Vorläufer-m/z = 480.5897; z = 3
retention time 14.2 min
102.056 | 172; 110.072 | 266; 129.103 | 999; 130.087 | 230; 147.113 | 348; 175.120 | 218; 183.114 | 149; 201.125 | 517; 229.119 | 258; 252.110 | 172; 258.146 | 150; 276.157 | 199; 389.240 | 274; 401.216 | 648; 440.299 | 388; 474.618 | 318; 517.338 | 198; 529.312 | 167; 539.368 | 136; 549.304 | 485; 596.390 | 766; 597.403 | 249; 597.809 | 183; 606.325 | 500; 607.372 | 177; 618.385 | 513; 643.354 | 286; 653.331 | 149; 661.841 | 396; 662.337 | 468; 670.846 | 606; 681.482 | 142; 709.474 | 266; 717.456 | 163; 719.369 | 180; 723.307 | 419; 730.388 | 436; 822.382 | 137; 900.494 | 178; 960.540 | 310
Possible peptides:
1. VENHGGEVTKLEK 99%
Mods: none; Formula: C61H102N18O22; Monoisotopic mass: 1438.7416 Da; Precursor error: +3.9 ppm; Source protein: Small ribosomal subunit protein bS6 (rpsF, A0A1M6D3X8); Measured neutral mass: 1438.747 Da; Cleavage: one end was not made by the enzyme; Stretches of unproven order: G5-E7
Annotated peaks:
| m/z | ion |
|---|---|
| 147.113 | y(1) |
| 276.157 | y(2) |
| 389.240 | y(3) |
| 517.338 | y(4) |
| 618.385 | y(5) |
| 717.456 | y(6) |
| 960.540 | y(9) |
| 549.304 | y(10)++ |
| 606.325 | y(11)++ |
| 670.846 | y(12)++ |
| 229.119 | b(2) |
| 723.307 | b(7) |
| 822.382 | b(8) |
| 129.103 | y(1)-H2O |
| 130.087 | y(1)-NH3 |
| 258.146 | y(2)-H2O |
| 597.809 | y(11)-NH3++ |
| 661.841 | y(12)-H2O++ |
| 662.337 | y(12)-NH3++ |
| 201.125 | a(2) |
| 252.110 | int NH |
| 102.056 | immonium E |
| 110.072 | immonium H |

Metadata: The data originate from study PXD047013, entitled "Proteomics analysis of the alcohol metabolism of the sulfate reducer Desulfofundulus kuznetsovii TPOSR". Taxon: Desulfofundulus sp. TPOSR. The sample: strain: TPOSR (DSM 110707); genome: GCF_011393055.1; material: cells; treatment: lactate (20 mM) as electron donor; time: mid-exponential phase. Enzyme: trypsin. Instrument: Orbitrap Exploris 480, HCD.